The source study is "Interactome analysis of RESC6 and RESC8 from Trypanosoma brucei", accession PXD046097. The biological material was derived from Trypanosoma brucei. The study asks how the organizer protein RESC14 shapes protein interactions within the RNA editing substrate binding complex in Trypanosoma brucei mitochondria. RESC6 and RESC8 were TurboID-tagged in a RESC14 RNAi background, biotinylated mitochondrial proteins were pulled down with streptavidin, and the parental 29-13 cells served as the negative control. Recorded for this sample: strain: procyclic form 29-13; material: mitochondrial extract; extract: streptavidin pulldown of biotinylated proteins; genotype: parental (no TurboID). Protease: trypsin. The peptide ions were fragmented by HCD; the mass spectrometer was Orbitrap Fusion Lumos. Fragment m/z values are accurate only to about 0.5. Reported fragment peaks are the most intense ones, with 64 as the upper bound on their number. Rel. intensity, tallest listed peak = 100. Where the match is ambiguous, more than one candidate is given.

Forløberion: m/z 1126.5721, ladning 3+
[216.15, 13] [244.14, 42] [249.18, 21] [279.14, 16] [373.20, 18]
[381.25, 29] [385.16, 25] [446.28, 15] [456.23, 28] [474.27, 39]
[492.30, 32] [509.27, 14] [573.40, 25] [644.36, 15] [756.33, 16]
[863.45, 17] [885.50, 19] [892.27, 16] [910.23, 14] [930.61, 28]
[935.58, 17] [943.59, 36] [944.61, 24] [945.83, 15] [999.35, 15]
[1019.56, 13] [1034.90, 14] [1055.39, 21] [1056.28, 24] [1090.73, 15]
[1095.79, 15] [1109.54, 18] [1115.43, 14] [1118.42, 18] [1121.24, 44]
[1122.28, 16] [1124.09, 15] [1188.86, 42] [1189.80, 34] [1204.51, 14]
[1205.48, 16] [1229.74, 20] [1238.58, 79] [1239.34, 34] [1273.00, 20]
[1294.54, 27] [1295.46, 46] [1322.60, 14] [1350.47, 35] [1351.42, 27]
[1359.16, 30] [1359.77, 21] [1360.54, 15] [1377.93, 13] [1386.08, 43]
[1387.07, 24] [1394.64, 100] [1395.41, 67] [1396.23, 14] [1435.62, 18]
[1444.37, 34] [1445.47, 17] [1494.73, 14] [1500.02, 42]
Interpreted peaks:
- y2, 244.14
- a2, 249.18
- b3-H2O, 373.20
- y3, 381.25
- b4-H2O, 474.27
- b4, 492.30
- y4, 509.27
- b5-H2O, 573.40
- b6-H2O, 644.36
- b8-H2O, 885.50
- b16-H2O++, 910.23
- y28+++, 1034.90
- y19++, 1055.39
- b19-H2O++, 1090.73
- y20++, 1124.09
- y21++, 1188.86
- y22++, 1238.58
- y23++, 1294.54
- b24++, 1350.47
- y24++, 1359.16
- b25++, 1386.08
- y25++, 1394.64
- y27++, 1494.73
Hits: {"EFNTVAQLVEHNNALRPTYEETAAAVQHPK": "99%"}
Calculated mass: 3376.6800 Da
Intensity explained: 43%
Cleavages seen: 15 of 29
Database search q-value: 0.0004
Protein match: Uncharacterized protein (Tb10.61.0540, Q387T8)
Protein positions: 175-204
Taxon: Trypanosoma brucei